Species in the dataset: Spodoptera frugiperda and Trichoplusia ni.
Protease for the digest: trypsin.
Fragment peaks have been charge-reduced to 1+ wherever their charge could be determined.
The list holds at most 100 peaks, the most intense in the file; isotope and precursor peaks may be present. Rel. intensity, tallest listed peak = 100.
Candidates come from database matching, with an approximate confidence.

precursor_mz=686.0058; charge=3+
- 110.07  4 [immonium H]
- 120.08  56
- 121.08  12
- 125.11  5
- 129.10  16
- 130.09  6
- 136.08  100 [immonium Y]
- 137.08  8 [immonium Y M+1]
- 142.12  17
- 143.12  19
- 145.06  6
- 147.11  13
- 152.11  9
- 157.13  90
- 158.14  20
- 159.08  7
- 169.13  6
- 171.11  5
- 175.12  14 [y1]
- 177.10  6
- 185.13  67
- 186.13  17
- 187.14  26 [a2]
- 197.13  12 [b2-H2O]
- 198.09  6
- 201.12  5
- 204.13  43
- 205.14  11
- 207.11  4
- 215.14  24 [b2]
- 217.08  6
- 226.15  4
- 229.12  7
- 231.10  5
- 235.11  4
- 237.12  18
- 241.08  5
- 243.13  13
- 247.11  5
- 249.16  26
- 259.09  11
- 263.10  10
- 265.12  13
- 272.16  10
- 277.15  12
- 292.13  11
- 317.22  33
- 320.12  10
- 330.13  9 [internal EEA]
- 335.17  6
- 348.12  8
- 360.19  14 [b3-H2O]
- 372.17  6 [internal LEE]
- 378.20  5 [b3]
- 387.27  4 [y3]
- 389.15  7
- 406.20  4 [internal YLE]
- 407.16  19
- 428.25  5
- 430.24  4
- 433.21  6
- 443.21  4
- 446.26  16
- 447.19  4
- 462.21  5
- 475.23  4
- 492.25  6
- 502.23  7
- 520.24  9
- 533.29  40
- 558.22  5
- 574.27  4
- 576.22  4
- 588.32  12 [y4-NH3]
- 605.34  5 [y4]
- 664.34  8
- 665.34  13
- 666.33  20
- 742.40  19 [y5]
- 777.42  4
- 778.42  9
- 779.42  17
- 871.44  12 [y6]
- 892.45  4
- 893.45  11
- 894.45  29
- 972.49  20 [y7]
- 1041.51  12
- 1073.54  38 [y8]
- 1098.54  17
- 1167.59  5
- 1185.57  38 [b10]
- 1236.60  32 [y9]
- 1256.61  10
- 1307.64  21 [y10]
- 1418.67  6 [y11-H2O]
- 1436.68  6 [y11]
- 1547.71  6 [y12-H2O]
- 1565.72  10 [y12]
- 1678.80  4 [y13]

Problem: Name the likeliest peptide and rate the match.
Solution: LTYLEEAYTTEHW[Dioxidation]LVR
Estimated probability: 90%

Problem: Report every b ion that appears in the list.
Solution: b2, b3 and b10.